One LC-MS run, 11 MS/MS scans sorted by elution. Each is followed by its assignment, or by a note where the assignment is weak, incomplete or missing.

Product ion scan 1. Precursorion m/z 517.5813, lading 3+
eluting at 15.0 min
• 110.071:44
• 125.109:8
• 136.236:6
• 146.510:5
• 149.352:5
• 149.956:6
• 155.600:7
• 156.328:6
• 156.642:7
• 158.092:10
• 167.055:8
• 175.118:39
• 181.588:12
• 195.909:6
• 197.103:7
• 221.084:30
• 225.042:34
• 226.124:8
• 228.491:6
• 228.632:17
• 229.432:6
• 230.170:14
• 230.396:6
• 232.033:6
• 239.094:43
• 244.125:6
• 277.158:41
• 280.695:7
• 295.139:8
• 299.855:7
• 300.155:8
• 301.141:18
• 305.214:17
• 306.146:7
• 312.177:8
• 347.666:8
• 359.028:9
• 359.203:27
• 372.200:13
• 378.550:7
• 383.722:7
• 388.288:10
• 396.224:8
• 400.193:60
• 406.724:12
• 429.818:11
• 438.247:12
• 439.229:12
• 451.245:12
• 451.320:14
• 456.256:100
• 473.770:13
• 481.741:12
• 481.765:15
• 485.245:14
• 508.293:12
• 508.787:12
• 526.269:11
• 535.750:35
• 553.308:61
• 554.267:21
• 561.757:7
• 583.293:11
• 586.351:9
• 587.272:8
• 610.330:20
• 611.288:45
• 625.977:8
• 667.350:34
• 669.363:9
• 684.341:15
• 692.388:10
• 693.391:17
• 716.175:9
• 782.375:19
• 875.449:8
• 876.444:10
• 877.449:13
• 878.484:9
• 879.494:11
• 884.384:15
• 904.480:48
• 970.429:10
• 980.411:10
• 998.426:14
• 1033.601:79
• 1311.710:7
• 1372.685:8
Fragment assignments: y1-NH3 158.09 | y1 175.12 | b2-NH3 197.10 | y4^2 228.63 | y5^2 277.16 | b7^2 306.15 | b8-H2O^2 347.67 | y3 359.20 | a4 372.20 | b4 400.19 | y4-H2O 438.25 | y4-NH3 439.23 | y4 456.26 | a6 526.27 | y5 553.31 | b6 554.27 | a7 583.29 | y6 610.33 | b7 611.29 | y7 667.35 | y8 782.38 | b10 884.38 | a12 970.43 | b12-H2O 980.41 | b12 998.43
ID: RGGEPGGTGDGGPPPSR
Certainty: 99%

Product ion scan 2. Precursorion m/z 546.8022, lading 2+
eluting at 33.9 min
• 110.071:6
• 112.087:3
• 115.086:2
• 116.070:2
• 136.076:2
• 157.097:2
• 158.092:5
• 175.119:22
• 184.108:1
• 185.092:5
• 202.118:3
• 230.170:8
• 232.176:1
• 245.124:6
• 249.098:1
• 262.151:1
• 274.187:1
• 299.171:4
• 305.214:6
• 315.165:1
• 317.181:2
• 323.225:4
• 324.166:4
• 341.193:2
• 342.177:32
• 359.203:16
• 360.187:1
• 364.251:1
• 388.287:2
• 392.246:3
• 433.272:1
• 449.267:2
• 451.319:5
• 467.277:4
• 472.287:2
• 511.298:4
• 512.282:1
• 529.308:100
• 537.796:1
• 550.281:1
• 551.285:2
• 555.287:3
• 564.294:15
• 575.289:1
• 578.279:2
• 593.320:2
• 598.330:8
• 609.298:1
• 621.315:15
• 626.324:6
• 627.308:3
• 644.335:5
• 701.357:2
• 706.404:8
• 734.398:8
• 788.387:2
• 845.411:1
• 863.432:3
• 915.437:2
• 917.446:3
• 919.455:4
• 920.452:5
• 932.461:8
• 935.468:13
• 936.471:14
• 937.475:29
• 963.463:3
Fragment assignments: imm R-NH3 112.09 | internal-PS-CO 157.10 | y1-NH3 158.09 | y1 175.12 | internal-PS 185.09 | y2-NH3 245.12 | y2 262.15 | whole tag 305.21 | y3-H2O 341.19 | y3-NH3 342.18 | y3 359.20 | a1 364.25 | b1 392.25 | b2 449.27 | y4 472.29 | y5-H2O 511.30 | y5-NH3 512.28 | y5 529.31 | precursor-H2O^2 537.80 | b3 564.29 | a4 593.32 | b4 621.32 | y6-H2O 626.32 | y6-NH3 627.31 | y6 644.34 | y7 701.36 | a5 706.40 | b5 734.40
ID: [+304.2071]-SGN[+0.9840]GIPSR
Certainty: 99%

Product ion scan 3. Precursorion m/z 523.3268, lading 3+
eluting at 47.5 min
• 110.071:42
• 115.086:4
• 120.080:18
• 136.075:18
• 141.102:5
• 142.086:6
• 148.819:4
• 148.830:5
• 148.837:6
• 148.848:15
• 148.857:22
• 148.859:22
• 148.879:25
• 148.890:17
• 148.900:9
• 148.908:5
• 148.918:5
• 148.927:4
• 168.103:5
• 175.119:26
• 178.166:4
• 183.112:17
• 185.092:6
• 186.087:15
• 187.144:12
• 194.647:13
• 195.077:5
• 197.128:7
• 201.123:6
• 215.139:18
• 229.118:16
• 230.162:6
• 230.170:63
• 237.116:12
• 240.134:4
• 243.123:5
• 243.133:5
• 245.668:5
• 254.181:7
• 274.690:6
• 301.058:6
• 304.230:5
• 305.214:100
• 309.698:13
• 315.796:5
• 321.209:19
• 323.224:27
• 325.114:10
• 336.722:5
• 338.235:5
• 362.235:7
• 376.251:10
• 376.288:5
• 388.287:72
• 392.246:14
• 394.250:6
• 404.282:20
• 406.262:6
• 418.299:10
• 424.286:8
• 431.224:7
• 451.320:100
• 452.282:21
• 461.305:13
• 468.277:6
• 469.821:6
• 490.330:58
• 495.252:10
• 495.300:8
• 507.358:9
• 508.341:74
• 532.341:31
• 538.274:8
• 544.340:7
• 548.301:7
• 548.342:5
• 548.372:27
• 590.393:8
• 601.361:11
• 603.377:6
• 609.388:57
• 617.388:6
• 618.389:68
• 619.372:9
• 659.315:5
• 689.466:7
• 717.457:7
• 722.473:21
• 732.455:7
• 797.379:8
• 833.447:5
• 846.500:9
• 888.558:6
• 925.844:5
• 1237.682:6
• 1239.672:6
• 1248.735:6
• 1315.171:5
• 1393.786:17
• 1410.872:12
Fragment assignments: b2^2 245.67 | whole tag 305.21 | b3^2 309.70 | y1 451.32 | b2 490.33 | y2 508.34 | a3 590.39 | b3-NH3 601.36 | y3 609.39 | b3 618.39 | a4 689.47 | b4 717.46 | y4 722.47 | b5 846.50
ID: K[+304.2071]GQVELTGK[+304.2071]
Certainty: 90%

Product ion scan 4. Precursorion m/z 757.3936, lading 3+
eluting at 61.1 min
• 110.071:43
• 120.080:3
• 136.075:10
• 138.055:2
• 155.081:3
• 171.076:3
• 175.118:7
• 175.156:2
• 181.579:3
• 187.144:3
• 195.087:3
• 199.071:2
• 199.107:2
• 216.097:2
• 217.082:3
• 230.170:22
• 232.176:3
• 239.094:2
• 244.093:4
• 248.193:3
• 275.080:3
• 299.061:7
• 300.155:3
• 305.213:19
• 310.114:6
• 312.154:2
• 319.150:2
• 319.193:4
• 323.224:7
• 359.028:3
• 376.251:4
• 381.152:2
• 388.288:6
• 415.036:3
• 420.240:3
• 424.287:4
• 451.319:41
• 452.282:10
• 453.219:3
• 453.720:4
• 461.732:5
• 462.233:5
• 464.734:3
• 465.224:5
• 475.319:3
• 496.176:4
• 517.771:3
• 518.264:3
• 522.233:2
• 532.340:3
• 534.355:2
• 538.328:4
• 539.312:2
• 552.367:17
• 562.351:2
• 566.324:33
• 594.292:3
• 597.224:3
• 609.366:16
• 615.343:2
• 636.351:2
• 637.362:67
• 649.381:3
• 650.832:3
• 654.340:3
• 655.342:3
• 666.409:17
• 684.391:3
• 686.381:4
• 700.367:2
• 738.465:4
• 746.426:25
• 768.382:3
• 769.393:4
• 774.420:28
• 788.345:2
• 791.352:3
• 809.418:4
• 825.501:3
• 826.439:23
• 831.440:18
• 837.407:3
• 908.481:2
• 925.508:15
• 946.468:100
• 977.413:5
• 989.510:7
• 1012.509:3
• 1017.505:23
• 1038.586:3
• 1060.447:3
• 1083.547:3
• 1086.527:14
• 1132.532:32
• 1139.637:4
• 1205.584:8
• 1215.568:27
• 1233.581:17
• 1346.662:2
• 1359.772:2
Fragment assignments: imm H 110.07 | imm F 120.08 | internal-HG 195.09 | internal-NT 216.10 | internal-GDA 244.09 | internal-C[+57.0215]N 275.08 | whole tag 305.21 | internal-HGD 310.11 | internal-AHGD 381.15 | a1 424.29 | y1 451.32 | b1 452.28 | b6-H2O^2 464.73 | b6-NH3^2 465.22 | y2-H2O 534.36 | a2 538.33 | y2 552.37 | b2 566.32 | a3 609.37 | b3 637.36 | y3-NH3 649.38 | y3 666.41 | a4 746.43 | b4 774.42 | y4-NH3 809.42 | y4 826.44 | b5 831.44 | y5-NH3 908.48 | y5 925.51 | b6 946.47 | a7 989.51 | b7 1017.51 | y6 1038.59 | y7 1139.64 | b9-NH3 1215.57
ID: [+304.2071]-FNAHGDANTIVC[+57.0215]NTK[+304.2071]
Certainty: 90%

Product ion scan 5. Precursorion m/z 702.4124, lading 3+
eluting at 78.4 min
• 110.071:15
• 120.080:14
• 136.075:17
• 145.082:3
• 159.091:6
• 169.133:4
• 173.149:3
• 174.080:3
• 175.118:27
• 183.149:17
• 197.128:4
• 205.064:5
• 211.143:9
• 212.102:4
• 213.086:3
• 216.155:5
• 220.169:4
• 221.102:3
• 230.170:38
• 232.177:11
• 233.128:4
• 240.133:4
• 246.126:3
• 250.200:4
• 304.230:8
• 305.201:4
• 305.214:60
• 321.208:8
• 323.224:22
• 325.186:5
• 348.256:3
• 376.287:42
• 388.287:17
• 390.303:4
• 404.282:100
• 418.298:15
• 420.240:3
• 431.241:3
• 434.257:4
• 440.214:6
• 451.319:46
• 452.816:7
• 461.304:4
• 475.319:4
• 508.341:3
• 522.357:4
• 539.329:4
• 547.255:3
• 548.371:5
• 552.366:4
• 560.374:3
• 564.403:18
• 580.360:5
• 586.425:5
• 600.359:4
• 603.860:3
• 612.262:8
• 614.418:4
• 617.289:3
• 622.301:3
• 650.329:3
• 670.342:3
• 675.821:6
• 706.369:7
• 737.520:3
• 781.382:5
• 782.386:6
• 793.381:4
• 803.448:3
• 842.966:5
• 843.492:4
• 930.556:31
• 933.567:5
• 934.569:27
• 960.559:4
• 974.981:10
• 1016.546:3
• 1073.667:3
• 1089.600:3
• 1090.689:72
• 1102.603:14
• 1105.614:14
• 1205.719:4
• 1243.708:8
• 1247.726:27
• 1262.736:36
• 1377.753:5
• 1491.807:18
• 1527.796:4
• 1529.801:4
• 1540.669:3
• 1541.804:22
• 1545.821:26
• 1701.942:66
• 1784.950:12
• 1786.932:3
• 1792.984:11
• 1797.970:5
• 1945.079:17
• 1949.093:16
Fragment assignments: y1 175.12 | whole tag 305.21 | internal-PIN 325.19 | a1 376.29 | b1 404.28 | internal-PIND 440.21 | y5^2 452.82 | a3 586.43 | internal-PINDGN[+0.9840] 612.26 | b3 614.42 | y13-NH3^2 842.97 | b5 843.49 | y7-NH3 1073.67 | y7 1090.69 | y8 1205.72 | y9 1262.74 | y10 1377.75 | y11 1491.81 | y13 1701.94
ID: [+304.2071]-VPINDGN[+0.9840]GEAILK[+304.2071]R
Certainty: 99%

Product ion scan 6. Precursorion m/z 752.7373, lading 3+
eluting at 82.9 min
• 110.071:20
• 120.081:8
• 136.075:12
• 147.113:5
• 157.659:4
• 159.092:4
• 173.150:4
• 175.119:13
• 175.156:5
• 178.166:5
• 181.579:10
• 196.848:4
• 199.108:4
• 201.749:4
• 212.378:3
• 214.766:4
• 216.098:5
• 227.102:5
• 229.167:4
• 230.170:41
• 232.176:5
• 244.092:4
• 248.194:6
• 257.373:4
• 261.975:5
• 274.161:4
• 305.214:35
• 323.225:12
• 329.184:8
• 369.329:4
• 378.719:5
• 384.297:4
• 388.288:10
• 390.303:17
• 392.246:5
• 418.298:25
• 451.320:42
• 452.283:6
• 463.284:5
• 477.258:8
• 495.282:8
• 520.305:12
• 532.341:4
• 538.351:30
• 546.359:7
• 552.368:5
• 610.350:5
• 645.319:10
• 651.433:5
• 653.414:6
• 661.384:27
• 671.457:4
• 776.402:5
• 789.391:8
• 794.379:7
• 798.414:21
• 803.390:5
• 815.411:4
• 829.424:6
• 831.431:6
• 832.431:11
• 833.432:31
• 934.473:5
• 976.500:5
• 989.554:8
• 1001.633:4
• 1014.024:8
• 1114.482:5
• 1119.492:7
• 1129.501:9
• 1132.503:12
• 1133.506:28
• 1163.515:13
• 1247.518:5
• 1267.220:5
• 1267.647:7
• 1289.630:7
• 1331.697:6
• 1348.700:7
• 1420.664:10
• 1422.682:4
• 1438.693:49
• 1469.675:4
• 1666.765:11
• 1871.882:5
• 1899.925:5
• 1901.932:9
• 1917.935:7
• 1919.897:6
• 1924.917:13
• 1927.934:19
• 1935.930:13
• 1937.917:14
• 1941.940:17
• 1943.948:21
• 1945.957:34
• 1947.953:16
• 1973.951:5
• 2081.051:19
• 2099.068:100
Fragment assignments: nothing assigned
ID: no confident match

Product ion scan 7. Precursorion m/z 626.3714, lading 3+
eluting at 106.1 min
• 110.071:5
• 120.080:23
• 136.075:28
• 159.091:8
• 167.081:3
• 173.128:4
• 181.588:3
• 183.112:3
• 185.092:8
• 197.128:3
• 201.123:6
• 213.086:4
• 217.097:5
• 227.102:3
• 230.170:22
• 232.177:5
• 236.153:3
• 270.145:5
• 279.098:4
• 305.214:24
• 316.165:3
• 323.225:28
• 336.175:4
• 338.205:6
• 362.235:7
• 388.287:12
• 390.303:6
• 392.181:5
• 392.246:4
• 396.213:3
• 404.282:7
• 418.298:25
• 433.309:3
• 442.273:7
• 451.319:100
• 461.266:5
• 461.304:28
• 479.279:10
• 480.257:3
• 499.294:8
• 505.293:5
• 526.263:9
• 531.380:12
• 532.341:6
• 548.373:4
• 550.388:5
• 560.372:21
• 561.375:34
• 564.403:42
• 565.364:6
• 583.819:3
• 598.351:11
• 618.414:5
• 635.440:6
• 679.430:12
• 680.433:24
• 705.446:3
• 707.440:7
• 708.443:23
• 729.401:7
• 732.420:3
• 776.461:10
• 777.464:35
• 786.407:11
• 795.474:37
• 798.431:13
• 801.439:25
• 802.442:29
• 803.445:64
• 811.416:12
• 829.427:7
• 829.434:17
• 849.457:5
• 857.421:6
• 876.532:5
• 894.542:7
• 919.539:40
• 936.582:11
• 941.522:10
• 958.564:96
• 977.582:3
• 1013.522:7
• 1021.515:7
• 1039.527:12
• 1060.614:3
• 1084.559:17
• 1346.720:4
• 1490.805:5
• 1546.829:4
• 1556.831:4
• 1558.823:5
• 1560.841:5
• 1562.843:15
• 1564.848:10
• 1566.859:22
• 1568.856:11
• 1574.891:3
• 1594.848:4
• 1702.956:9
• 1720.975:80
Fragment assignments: imm F 120.08 | whole tag 305.21 | a1 390.30 | b1 418.30 | y1-H2O 433.31 | y1 451.32 | b2 531.38 | y2 564.40 | b3 618.41 | b4 705.45 | y5 936.58 | b6 941.52 | y9 1346.72
ID: [+304.2071]-LISSVDPQFLK[+304.2071] and a sodium ion in place of a proton (+21.982 Da), position not fixed by the fragments
Certainty: 90%

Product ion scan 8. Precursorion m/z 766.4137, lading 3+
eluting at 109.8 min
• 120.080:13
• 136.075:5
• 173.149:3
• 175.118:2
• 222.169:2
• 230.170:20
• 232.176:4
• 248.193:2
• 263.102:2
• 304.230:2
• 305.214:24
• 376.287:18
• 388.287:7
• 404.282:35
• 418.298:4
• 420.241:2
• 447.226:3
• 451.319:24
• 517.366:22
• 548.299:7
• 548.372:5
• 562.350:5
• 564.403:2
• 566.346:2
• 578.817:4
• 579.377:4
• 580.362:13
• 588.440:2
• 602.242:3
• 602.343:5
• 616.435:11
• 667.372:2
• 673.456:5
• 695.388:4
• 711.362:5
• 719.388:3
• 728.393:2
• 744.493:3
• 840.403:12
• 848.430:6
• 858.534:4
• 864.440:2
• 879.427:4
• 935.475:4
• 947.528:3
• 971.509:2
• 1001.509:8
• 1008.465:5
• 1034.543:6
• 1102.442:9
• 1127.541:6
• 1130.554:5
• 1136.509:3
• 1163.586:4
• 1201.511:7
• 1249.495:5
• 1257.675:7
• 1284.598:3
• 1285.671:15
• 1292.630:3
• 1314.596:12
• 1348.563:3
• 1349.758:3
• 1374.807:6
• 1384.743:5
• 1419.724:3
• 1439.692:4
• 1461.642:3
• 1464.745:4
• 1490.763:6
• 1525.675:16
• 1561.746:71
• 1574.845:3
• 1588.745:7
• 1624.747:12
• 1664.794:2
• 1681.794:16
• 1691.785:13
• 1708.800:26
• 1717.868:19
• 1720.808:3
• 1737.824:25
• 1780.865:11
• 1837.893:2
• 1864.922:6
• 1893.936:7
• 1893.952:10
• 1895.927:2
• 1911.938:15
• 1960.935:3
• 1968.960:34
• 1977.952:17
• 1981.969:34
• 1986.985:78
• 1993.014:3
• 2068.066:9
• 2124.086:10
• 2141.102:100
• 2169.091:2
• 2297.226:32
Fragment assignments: imm F 120.08 | whole tag 305.21 | a1 376.29 | b1 404.28 | y1 451.32 | b2 517.37 | y2-H2O 562.35 | y2 580.36 | a3 588.44 | b3 616.44 | b4 673.46 | y3 695.39 | b5 744.49 | b6 858.53 | y7 1163.59 | a9 1257.68 | b9 1285.67 | y8 1292.63 | b10 1384.74 | y9 1439.69 | y12 1681.79 | b13 1717.87 | y13 1780.87 | y14 1893.95 | precursor 2297.23
ID: [+304.2071]-VLVGANFEEVAFDEK[+304.2071] with a sodium ion in place of a proton (+21.982 Da) (unlocalised)
Certainty: 90%

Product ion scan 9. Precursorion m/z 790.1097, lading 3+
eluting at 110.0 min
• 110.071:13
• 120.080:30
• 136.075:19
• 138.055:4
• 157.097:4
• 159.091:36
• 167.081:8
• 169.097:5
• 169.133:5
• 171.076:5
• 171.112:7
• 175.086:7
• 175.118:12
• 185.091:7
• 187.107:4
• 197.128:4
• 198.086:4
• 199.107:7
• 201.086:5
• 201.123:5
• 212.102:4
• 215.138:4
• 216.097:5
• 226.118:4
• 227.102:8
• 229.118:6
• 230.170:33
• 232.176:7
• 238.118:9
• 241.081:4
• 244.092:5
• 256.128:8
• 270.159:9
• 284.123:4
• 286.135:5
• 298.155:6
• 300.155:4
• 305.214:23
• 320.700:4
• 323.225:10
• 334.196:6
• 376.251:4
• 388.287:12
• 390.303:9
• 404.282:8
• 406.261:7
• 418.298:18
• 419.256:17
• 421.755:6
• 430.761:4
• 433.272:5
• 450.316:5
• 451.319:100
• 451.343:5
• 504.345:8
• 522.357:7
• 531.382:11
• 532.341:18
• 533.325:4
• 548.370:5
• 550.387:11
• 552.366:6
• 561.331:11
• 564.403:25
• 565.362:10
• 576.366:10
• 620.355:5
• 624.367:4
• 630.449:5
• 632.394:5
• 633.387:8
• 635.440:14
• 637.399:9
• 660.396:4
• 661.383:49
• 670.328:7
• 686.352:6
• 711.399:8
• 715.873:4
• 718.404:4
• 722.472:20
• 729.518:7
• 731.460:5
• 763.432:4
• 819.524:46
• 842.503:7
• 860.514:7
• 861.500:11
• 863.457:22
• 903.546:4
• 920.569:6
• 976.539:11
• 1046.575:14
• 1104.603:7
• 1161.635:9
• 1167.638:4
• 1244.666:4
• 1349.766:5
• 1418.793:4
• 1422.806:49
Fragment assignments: imm W 159.09 | internal-GGT-H2O 198.09 | internal-GGT 216.10 | internal-PSA-H2O 238.12 | internal-PSA 256.13 | whole tag 305.21 | b1 419.26 | y1 451.32 | a2 504.35 | b2 532.34 | y2 564.40 | a3 633.39 | y3 635.44 | b3 661.38 | y4 722.47 | y5 819.52 | b4 863.46 | y6-NH3 903.55 | y6 920.57 | b5 976.54 | b7 1104.60 | b9-H2O 1244.67
ID: [+304.2071]-NLEW[+15.9949]IAGGTWTPSALK[+304.2071]
Certainty: 75%

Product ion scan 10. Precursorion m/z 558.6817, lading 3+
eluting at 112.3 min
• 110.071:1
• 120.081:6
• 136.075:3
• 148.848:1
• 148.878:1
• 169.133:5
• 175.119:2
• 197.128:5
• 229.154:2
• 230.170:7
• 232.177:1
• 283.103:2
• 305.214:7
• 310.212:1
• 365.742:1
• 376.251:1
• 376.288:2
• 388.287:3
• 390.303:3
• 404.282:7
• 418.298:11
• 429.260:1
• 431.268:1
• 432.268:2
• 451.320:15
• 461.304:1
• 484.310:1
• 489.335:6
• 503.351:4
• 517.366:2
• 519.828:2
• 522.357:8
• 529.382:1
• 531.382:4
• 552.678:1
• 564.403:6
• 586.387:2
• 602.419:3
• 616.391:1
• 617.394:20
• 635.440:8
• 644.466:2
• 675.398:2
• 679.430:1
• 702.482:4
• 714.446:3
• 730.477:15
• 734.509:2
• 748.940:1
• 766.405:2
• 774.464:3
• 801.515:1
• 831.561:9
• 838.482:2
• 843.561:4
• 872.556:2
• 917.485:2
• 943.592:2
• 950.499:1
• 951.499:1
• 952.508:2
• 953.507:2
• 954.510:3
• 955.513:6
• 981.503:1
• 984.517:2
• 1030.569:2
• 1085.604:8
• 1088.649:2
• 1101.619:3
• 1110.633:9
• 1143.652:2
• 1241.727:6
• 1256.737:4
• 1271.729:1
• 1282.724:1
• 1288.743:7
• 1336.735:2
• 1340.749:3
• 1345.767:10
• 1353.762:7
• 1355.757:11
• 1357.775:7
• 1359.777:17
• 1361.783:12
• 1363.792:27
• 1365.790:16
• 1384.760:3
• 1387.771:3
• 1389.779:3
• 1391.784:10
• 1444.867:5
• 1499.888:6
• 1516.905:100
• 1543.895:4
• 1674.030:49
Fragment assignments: whole tag 305.21 | a1 390.30 | b1 418.30 | y1 451.32 | b2 531.38 | precursor-H2O^3 552.68 | y2 564.40 | b3 644.47 | y3 679.43 | y5 917.49 | y6 1030.57 | b7 1110.63 | y7 1143.65 | y8 1256.74 | precursor 1674.03
ID: [+304.2071]-ILLISEDLK[+304.2071], carrying a sodium ion in place of a proton (+21.982 Da) at an undetermined site
Certainty: 40%

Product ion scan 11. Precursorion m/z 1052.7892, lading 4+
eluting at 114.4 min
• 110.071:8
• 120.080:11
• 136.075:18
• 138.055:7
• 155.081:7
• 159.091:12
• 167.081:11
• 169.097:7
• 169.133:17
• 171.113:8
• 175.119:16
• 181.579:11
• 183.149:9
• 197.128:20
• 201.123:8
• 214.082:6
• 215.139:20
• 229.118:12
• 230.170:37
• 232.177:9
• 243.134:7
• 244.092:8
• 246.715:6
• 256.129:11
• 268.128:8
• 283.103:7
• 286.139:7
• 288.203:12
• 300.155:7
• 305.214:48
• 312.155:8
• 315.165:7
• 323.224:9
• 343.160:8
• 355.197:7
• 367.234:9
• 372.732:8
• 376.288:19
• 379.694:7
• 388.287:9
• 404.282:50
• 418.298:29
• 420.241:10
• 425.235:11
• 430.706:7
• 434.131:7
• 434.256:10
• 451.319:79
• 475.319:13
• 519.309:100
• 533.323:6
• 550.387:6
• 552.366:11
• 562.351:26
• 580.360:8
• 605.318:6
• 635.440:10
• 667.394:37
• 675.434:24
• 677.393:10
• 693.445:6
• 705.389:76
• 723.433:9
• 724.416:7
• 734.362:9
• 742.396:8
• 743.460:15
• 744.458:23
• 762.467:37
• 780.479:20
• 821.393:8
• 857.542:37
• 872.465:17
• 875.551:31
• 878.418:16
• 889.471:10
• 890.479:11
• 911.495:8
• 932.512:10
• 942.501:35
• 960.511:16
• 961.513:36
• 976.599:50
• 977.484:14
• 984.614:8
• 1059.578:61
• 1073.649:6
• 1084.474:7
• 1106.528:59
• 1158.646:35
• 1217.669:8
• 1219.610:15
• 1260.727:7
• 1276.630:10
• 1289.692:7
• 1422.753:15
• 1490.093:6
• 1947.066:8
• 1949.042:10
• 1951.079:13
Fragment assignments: imm F 120.08 | internal-PAS 256.13 | internal-GVE-H2O 268.13 | internal-GVE 286.14 | internal-EIG 300.16 | whole tag 305.21 | internal-NEV 343.16 | b1 420.24 | y1 451.32 | y2-H2O 562.35 | y2 580.36 | b3 605.32 | y3 667.39 | b4 734.36 | y4-H2O 762.47 | y4 780.48 | b5 821.39 | b6 878.42 | y6 976.60 | b7 977.48 | b8 1106.53 | b9 1219.61 | b10 1276.63
ID: [+304.2071]-N[+0.9840]GQESGVEIGIDTIQFGAPASNGNENEVVPVLSEK[+304.2071]
Certainty: 90%

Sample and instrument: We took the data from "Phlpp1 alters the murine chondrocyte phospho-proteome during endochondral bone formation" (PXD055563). The origin of the sample is Mus musculus. Experimental condition: material: chondrocytes; extract: total protein (unenriched); fraction: 04. Proteolytic enzyme: trypsin. The spectra were recorded on Orbitrap Fusion Lumos.